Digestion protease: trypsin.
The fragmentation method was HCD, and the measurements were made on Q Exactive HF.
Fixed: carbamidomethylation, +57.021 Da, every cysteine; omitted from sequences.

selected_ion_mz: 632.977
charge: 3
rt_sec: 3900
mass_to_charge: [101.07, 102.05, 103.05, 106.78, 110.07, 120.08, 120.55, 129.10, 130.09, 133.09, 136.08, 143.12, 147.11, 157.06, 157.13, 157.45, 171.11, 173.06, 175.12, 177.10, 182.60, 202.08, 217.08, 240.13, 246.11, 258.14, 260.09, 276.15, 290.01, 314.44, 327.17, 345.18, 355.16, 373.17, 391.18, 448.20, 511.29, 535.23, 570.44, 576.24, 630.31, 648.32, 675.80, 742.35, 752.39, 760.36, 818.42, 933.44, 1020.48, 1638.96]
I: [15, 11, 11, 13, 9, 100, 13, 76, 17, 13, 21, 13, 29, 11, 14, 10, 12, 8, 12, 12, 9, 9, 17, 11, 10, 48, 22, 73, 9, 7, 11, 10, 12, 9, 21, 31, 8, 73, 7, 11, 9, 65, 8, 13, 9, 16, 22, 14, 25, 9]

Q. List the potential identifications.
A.
- GGSFSGTLAVSDGLLSGN[Deamidated]EK: confident

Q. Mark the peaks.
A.
120.08: Imm-F
129.10: y1-H2O+
535.23: y5+
276.15: y2+
648.32: y6+
258.14: y2-H2O+
448.20: y4+
147.11: y1+
1020.48: y10+
260.09: internal SDG
818.42: y8+
391.18: y3+
130.09: y1-NH3+
760.36: b9-H2O+
933.44: y9+
143.12: internal AV-CO
171.11: internal AV
576.24: b7-H2O+
102.05: Imm-E
246.11: internal SGT
373.17: y3-H2O+
202.08: b3+
630.31: y6-H2O+
173.06: internal DG

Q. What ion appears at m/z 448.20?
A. mz=448.20; ion=y4+; description=the last 4 residues (GNEK), charge 1+

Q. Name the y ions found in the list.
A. y1, y2, y3, y4, y5, y6, y8, y9 and y10.